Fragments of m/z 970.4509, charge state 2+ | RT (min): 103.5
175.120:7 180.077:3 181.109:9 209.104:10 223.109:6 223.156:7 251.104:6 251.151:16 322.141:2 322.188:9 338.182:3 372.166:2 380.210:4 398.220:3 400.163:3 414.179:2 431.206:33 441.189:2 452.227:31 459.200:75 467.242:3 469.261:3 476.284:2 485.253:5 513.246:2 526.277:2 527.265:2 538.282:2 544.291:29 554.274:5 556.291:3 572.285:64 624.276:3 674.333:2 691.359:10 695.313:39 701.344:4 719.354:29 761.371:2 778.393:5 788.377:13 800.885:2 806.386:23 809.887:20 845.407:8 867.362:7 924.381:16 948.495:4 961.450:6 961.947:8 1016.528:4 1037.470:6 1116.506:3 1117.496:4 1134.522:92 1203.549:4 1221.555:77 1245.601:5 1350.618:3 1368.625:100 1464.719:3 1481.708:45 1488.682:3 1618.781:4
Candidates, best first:
1) SYAHLFSPLGGDAGDNYR (prob. 99%)
Theoretical neutral mass: 1938.8860 Da; Backbone bonds with an ion: 14 of 17; Measured neutral mass: 1938.887 Da; Stretches of unproven order: S1-Y2, G11-D12, G14-D15
Peak identities: 175.120 y1 | 181.109 AH-CO internal | 209.104 AH internal | 223.109 a2 | 223.156 HL-CO internal | 251.104 b2 | 251.151 HL internal | 322.141 b3 | 322.188 AHL internal | 338.182 y2 | 372.166 YAH internal | 398.220 HLF internal | 431.206 a4 | 441.189 b4-H2O | 452.227 y3 | 459.200 b4 | 469.261 AHLF internal | 485.253 YAHL internal | 544.291 a5 | 554.274 b5-H2O | 572.285 b5 | 624.276 y5 | 691.359 a6 | 695.313 y6 | 701.344 b6-H2O | 719.354 b6 | 778.393 a7 | 788.377 b7-H2O | 800.885 y15-H2O(2+) | 806.386 b7 | 809.887 y15(2+) | 845.407 y16(2+) | 867.362 y8 | 924.381 y9 | 961.450 precursor-H2O(2+) | 961.947 precursor-NH3(2+) | 1016.528 b9 | 1037.470 y10 | 1116.506 y11-H2O | 1117.496 y11-NH3 | 1134.522 y11 | 1203.549 y12-H2O | 1221.555 y12 | 1245.601 b12 | 1350.618 y13-H2O | 1368.625 y13 | 1481.708 y14 | 1488.682 b15 | 1618.781 y15

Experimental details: Digested with trypsin. Spectrometer: Q Exactive.